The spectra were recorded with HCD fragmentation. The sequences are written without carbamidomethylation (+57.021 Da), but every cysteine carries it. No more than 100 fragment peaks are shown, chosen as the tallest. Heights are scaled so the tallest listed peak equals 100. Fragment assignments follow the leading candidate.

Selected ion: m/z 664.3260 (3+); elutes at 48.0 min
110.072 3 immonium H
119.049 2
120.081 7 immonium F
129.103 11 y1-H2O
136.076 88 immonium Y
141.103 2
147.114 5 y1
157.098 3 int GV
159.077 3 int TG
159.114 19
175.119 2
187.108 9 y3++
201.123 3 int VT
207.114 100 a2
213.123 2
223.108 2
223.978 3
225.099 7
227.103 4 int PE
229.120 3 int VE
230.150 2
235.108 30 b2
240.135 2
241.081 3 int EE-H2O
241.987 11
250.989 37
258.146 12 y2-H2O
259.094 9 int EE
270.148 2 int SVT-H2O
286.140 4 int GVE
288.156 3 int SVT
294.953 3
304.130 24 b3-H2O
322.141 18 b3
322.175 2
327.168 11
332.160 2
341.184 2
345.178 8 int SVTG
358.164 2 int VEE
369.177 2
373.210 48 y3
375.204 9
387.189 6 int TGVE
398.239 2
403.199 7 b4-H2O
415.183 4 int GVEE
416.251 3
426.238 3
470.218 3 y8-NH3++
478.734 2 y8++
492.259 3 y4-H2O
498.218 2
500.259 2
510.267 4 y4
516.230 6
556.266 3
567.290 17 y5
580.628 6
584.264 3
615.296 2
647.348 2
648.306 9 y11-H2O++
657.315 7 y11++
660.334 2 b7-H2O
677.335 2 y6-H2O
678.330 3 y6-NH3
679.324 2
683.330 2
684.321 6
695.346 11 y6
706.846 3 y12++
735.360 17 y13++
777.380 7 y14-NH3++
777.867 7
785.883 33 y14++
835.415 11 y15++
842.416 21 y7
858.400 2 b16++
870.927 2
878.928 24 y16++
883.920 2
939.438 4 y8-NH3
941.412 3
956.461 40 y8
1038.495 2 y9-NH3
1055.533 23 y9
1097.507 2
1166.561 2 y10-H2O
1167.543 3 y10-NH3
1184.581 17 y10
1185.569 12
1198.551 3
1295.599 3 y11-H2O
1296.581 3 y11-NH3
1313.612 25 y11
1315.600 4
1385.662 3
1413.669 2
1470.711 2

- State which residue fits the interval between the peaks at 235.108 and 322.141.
  Observed 87.033, residue mass 87.032, matched to serine (S).

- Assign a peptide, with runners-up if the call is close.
  AYSVTGVEEVNFQGHPEK, 99%